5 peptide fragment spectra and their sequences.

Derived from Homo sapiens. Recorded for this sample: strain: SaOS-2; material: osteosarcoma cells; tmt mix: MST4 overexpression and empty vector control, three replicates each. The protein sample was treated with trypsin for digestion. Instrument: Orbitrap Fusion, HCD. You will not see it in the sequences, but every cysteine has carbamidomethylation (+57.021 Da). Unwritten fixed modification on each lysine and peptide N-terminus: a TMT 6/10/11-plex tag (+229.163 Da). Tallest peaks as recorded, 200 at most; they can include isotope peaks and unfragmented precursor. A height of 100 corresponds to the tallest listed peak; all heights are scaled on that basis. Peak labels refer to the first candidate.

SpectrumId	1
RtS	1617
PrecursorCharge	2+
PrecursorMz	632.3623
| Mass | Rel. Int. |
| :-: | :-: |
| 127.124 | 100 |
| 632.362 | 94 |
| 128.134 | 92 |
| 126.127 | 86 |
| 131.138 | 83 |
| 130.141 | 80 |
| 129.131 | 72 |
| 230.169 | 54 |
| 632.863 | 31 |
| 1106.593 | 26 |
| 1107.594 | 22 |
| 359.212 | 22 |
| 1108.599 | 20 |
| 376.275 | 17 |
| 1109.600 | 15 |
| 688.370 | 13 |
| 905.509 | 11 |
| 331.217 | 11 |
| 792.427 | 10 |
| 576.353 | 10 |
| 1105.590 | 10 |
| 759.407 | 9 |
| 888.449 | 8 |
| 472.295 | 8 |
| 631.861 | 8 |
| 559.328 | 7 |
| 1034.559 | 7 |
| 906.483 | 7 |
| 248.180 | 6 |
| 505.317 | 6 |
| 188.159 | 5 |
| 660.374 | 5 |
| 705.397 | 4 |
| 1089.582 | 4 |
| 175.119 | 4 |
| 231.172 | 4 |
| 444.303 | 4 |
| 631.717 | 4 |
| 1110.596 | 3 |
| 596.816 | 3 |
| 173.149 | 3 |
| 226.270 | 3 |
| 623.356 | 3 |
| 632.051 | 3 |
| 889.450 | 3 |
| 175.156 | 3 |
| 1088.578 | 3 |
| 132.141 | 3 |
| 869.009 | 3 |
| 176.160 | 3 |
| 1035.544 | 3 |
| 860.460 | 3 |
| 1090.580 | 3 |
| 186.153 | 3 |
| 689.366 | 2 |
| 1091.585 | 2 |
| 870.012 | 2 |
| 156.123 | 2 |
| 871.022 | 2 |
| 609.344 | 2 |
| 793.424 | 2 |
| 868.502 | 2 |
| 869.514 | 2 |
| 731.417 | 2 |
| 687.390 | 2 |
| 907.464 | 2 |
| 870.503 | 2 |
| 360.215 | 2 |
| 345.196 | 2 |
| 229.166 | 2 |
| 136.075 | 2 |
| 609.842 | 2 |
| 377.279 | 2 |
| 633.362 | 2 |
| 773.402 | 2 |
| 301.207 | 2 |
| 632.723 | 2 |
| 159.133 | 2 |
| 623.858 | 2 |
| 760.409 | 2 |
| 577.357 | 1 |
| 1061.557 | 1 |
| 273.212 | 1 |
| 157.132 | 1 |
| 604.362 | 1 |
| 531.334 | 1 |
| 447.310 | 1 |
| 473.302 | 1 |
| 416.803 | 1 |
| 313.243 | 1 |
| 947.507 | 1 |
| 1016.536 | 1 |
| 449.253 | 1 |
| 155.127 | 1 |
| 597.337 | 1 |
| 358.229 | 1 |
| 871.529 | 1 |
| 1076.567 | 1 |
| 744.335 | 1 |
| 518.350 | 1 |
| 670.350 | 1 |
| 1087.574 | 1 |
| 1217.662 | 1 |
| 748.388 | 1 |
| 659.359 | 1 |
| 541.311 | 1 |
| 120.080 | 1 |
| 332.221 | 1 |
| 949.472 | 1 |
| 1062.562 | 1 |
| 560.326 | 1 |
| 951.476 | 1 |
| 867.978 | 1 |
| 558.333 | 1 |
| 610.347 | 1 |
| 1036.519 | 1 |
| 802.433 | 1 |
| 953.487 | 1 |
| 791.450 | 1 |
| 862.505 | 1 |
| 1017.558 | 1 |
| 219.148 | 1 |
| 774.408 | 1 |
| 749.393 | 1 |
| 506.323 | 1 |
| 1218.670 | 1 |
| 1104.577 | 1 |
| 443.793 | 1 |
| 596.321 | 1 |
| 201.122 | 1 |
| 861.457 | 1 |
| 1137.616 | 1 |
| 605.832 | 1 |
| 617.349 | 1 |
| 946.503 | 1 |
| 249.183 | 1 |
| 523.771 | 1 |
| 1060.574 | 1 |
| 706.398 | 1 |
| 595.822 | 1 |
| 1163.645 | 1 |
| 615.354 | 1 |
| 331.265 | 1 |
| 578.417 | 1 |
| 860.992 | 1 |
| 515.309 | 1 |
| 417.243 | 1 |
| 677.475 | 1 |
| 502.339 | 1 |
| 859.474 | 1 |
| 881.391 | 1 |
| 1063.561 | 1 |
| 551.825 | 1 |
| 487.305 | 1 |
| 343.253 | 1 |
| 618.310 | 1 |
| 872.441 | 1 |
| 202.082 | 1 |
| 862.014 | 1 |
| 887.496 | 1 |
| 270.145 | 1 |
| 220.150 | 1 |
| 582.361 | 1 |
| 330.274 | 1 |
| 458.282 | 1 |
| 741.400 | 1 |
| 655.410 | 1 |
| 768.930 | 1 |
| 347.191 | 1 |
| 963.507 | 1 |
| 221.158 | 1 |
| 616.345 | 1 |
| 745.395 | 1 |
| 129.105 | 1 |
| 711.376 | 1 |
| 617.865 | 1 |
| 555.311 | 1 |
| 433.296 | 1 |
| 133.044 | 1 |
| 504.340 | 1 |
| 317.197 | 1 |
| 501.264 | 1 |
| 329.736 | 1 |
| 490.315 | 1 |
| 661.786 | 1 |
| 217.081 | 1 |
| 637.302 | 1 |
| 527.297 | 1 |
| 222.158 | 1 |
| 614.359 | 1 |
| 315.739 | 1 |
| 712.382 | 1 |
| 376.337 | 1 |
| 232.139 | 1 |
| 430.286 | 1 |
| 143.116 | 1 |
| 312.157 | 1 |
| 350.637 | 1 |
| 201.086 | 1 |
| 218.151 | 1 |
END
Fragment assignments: 376.275: y1+ +K; 505.317: y2+ +E; 576.353: y3+ +A; 705.397: y4+ +E; 792.427: y5+ +S; 905.509: y6+ +L; 359.212: b1+ +E; 472.295: b2+ +L; 559.328: b3+ +S; 688.370: b4+ +E; 759.407: b5+ +A; 888.449: b6+ +E; 487.305: y2-H2O+; 687.390: y4-H2O+; 887.496: y6-H2O+; 741.400: b5-H2O+; 331.217: a1+; 444.303: a2+; 531.334: a3+; 660.374: a4+; 731.417: a5+; 860.460: a6+; 623.356: p-H2O++; 632.362: p++; 201.086: EA internal; 201.122: LS internal; 217.081: SE internal; 230.169: tag ion; 126.127: reporter ion; 127.124: reporter ion; 128.134: reporter ion; 129.131: reporter ion; 130.141: reporter ion; 131.138: reporter ion; 132.141: reporter ion isotope; 231.172: tag ion isotope; 332.221: a1+ isotope; 360.215: b1+ isotope; 377.279: y1+ isotope; 473.302: b2+ isotope; 506.323: y2+ isotope; 577.357: y3+ isotope; 623.858: p-H2O++ isotope; 632.863: p++ isotope; 633.362: p++ 2nd isotope; 706.398: y4+ isotope; 760.409: b5+ isotope; 793.424: y5+ isotope; 861.457: a6+ isotope; 889.450: b6+ isotope
Proposed peptides: {"ELSEAEK": "near certain"}
Precursor mass error: -1.8 ppm; Matched intensity: 75%; Neutral mass: 1262.710 Da

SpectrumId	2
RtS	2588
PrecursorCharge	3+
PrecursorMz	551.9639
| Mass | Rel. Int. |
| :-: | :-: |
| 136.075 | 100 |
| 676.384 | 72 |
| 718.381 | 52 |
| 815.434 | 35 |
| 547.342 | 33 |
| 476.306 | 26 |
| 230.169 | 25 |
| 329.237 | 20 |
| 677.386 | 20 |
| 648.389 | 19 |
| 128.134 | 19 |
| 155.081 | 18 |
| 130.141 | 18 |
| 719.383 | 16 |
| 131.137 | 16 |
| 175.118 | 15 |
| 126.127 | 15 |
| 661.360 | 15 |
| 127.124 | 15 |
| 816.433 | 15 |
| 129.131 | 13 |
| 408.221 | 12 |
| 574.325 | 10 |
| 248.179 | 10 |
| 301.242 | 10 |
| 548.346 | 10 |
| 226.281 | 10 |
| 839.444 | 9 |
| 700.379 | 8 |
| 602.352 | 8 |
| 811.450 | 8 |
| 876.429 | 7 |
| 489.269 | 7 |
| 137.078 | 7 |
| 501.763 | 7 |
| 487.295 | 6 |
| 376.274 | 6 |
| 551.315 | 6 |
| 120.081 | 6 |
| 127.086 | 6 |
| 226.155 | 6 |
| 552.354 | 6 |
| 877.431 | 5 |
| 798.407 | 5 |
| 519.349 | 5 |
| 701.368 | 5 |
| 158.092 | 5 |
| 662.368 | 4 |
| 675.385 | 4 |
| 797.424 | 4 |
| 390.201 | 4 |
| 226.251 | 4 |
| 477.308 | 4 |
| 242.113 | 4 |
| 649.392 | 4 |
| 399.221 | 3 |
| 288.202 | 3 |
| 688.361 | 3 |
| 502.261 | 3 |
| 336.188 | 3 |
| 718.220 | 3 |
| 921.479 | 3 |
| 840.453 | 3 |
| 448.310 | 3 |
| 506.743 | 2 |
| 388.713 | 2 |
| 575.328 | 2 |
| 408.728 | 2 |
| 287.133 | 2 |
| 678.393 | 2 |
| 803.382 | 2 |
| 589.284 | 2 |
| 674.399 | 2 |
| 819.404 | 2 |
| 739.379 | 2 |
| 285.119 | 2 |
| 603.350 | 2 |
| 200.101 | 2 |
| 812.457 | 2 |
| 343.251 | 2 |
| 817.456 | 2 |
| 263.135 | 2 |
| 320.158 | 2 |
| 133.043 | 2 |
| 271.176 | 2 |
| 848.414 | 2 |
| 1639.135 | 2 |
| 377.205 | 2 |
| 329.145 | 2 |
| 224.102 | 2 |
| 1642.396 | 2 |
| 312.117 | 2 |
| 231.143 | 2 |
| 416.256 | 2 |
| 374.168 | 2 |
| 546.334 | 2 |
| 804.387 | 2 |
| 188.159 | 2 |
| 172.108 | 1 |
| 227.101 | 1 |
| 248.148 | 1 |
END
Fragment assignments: 175.118: y1+ +R; 288.202: y2+ +L; 416.256: y3+ +Q; 487.295: y4+ +A; 574.325: y5+ +S; 661.360: y6+ +S; 718.381: y7+ +G; 815.434: y8+ +P; 408.221: y8++; 329.237: b1+ +V; 476.306: b2+ +F; 547.342: b3+ +A; 676.384: b4+ +E; 839.444: b5+ +Y; 158.092: y1-NH3+; 271.176: y2-NH3+; 797.424: y8-H2O+; 798.407: y8-NH3+; 301.242: a1+; 448.310: a2+; 519.349: a3+; 648.389: a4+; 811.450: a5+; 127.086: PG-CO internal; 155.081: PG internal; 172.108: AQ-CO internal; 200.101: AQ internal; 224.102: PGS-H2O internal; 242.113: PGS internal; 287.133: SAQ internal; 329.145: PGSS internal; 374.168: SSAQ internal; 120.081: imm(F); 136.075: imm(Y); 230.169: tag ion; 126.127: reporter ion; 127.124: reporter ion; 128.134: reporter ion; 129.131: reporter ion; 130.141: reporter ion; 131.137: reporter ion; 137.078: imm(Y) isotope; 477.308: b2+ isotope; 548.346: b3+ isotope; 575.328: y5+ isotope; 649.392: a4+ isotope; 662.368: y6+ isotope; 677.386: b4+ isotope; 678.393: b4+ 2nd isotope; 719.383: y7+ isotope; 812.457: a5+ isotope; 816.433: y8+ isotope; 840.453: b5+ isotope
Proposed peptides: {"VFAEYPGSSAQLR": "near certain"}
Precursor mass error: -1.6 ppm; Matched intensity: 81%; Neutral mass: 1652.870 Da

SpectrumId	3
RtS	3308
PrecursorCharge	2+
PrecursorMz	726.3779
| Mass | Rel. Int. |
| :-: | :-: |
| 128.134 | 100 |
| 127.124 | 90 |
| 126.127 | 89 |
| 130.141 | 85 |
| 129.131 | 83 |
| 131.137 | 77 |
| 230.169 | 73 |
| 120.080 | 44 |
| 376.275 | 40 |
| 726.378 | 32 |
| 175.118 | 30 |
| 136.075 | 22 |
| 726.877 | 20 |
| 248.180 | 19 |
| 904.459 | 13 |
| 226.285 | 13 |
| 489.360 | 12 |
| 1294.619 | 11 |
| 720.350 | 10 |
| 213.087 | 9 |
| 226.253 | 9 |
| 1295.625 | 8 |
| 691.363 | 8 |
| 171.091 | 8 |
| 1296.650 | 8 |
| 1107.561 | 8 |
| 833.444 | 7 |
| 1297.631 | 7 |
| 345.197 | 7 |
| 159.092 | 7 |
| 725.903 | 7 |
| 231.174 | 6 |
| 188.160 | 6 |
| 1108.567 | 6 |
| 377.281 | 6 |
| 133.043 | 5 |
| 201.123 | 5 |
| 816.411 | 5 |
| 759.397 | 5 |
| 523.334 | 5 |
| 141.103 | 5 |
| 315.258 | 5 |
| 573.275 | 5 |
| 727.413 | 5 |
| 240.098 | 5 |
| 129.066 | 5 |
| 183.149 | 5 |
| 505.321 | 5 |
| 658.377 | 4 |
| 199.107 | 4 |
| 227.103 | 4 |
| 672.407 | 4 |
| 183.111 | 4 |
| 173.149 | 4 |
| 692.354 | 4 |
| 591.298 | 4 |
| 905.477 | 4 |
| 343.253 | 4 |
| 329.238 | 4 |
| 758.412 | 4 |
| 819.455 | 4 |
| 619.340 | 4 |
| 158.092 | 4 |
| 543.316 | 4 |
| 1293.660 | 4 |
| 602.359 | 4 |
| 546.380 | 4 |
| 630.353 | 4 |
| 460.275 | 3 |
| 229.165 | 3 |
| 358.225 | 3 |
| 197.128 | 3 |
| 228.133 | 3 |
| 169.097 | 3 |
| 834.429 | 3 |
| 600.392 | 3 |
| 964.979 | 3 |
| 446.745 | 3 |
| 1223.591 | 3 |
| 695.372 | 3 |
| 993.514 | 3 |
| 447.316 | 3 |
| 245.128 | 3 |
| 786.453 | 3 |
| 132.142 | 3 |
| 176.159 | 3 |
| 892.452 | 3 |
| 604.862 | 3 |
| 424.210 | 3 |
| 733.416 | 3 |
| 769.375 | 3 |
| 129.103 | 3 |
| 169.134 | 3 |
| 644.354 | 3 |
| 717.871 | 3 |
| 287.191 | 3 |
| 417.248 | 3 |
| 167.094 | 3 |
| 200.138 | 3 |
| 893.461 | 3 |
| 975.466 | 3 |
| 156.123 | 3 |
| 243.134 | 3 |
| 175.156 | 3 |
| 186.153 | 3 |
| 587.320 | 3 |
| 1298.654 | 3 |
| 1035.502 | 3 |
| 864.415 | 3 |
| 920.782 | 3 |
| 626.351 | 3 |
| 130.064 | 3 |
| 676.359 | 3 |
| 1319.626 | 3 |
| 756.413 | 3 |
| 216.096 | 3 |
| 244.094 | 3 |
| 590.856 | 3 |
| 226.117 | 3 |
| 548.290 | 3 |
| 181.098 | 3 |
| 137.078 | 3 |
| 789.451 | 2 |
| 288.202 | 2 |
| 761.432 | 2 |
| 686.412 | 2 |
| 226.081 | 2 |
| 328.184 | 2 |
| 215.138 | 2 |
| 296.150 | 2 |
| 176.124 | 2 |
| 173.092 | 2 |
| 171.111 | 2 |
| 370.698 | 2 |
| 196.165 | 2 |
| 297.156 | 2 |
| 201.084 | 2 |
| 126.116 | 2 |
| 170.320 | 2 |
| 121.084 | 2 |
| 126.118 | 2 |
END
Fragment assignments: 175.118: y1+ +R; 417.248: y3+ +LE; 548.290: y4+ +M; 993.514: y8+; 1107.561: y9+ +N; 345.197: b1+ +D; 573.275: b3+ +NN; 720.350: b4+ +F; 833.444: b5+ +L; 904.459: b6+ +A; 1035.502: b7+ +M; 158.092: y1-NH3+; 816.411: b5-NH3+; 692.354: a4+; 717.871: p-NH3++; 726.378: p++; 120.080: imm(F); 230.169: tag ion; 126.116: reporter ion; 126.118: reporter ion; 126.127: reporter ion; 127.124: reporter ion; 128.134: reporter ion; 129.131: reporter ion; 130.141: reporter ion; 131.137: reporter ion; 121.084: imm(F) isotope; 132.142: reporter ion isotope; 231.174: tag ion isotope; 726.877: p++ isotope; 1108.567: y9+ isotope
Proposed peptides: {"DNNFLAMLER": "near certain"}
Precursor mass error: -2.0 ppm; Matched intensity: 62%; Neutral mass: 1450.741 Da

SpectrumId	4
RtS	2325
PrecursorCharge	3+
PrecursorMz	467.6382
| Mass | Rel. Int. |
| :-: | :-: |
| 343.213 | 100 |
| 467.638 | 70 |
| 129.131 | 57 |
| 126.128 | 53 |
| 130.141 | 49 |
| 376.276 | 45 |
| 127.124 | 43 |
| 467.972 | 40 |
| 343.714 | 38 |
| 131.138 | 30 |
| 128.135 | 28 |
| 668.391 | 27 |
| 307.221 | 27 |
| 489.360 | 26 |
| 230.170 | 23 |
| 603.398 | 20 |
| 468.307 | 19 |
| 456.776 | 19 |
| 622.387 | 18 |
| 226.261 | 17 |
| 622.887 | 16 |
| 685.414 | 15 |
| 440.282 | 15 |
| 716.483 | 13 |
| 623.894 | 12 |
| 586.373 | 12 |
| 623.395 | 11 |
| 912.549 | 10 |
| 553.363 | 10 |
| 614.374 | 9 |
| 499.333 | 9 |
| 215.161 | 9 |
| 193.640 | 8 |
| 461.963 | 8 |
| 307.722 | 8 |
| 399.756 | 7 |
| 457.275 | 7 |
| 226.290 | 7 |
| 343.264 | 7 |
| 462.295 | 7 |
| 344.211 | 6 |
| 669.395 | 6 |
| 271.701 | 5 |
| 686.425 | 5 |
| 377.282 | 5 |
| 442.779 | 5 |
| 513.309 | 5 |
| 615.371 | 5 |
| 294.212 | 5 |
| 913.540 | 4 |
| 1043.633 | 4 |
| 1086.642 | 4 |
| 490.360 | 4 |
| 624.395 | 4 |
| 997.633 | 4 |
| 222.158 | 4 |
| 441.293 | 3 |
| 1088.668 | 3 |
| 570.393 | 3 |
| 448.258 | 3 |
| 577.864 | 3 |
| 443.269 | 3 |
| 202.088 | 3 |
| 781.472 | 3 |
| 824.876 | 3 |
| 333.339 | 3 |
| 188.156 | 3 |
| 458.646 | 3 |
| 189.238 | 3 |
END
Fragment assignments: 376.276: y1+ +K; 489.360: y2+ +L; 603.398: y3+ +N; 716.483: y4+ +L; 193.640: b1++ +R; 570.393: b3+ +AL; 685.414: b4+ +D; 343.213: b4++; 399.756: b5++ +L; 912.549: b6+ +N; 456.776: b6++; 513.309: b7++ +L; 586.373: y3-NH3+; 997.633: y7-H2O+; 440.282: b2-NH3+; 553.363: b3-NH3+; 668.391: b4-NH3+; 781.472: b5-NH3+; 448.258: b6-NH3++; 461.963: p-NH3+++; 467.638: p+++; 230.170: tag ion; 126.128: reporter ion; 127.124: reporter ion; 128.135: reporter ion; 129.131: reporter ion; 130.141: reporter ion; 131.138: reporter ion; 343.714: b4++ isotope; 377.282: y1+ isotope; 457.275: b6++ isotope; 462.295: p-NH3+++ isotope; 467.972: p+++ isotope; 468.307: p+++ 2nd isotope; 490.360: y2+ isotope; 669.395: b4-NH3+ isotope
Proposed peptides: {"RALDLNLK": "near certain"}
Precursor mass error: +0.8 ppm; Matched intensity: 78%; Neutral mass: 1399.893 Da

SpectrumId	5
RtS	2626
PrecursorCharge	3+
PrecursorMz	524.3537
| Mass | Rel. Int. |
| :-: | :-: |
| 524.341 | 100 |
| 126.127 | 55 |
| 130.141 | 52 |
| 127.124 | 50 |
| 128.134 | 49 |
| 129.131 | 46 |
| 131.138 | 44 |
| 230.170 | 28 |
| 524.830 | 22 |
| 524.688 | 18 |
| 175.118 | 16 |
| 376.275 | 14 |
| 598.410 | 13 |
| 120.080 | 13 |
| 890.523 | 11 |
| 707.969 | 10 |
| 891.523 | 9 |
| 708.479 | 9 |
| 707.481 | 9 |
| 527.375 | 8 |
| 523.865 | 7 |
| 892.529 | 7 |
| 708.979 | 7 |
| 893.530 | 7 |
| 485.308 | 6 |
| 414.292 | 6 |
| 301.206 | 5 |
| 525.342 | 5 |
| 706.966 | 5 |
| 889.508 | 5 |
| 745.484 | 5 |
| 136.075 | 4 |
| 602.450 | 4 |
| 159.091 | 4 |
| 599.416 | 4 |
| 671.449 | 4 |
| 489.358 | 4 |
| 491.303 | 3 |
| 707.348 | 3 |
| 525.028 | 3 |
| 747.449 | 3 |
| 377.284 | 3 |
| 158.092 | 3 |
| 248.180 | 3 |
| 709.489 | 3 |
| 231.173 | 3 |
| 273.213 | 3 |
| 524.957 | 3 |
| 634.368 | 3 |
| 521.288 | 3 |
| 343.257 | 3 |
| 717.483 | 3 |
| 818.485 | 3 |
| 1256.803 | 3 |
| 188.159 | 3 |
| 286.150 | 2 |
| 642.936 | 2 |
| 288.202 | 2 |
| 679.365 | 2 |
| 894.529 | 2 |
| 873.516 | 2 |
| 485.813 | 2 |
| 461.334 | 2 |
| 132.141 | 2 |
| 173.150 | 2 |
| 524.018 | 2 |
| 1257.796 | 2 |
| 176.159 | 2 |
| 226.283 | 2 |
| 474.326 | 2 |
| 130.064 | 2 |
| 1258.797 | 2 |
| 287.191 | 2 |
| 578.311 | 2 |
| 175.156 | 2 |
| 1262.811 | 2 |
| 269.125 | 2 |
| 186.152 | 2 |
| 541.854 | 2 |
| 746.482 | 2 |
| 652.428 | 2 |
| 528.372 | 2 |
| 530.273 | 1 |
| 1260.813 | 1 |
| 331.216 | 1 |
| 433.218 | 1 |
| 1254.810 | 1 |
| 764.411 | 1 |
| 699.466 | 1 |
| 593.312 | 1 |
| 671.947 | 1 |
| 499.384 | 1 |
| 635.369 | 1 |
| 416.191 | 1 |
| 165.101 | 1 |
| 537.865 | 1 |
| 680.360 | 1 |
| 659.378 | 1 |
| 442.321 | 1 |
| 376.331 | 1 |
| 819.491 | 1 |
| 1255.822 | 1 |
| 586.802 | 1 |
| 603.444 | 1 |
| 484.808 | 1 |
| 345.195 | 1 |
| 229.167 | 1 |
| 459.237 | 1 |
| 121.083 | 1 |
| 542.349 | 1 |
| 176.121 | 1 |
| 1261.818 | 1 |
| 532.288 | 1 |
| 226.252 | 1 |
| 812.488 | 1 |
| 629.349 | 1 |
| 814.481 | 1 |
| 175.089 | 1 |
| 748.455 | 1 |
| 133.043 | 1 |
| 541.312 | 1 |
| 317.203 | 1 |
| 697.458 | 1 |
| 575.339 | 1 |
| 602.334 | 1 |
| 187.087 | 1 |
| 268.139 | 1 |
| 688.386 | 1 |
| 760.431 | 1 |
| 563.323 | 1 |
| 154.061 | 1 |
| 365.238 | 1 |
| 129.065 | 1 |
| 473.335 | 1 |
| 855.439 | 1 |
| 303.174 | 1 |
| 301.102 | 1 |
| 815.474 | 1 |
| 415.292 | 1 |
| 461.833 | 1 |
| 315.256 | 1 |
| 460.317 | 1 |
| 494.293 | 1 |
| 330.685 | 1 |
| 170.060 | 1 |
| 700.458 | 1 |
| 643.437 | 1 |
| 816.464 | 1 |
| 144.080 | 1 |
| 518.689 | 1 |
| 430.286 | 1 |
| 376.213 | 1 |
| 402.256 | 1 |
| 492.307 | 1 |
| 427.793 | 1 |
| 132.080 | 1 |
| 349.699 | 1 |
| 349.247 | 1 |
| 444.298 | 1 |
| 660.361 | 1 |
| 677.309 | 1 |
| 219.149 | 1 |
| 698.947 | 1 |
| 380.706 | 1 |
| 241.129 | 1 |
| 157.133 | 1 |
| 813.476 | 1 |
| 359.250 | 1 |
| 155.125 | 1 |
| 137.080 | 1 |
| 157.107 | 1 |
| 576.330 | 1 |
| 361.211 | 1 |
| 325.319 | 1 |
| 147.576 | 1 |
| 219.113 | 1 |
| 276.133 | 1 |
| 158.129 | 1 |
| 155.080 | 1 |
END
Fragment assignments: 376.275: y1+ +K; 489.358: y2+ +I; 602.450: y3+ +L; 537.865: y5++ +KD; 642.936: y7++ +PI; 287.191: b1+ +G; 427.793: b4++ +PIK; 485.308: b5++ +D; 541.854: b6++ +L; 359.250: y1-NH3+; 699.466: y4-H2O+; 230.170: tag ion; 126.127: reporter ion; 127.124: reporter ion; 128.134: reporter ion; 129.131: reporter ion; 130.141: reporter ion; 131.138: reporter ion; 132.141: reporter ion isotope; 231.173: tag ion isotope; 485.813: b5++ isotope; 643.437: y7++ isotope
Proposed peptides: {"GPIKDLIK": "very likely"}
Precursor mass error: -2.1 ppm; Matched intensity: 43%; Neutral mass: 1570.039 Da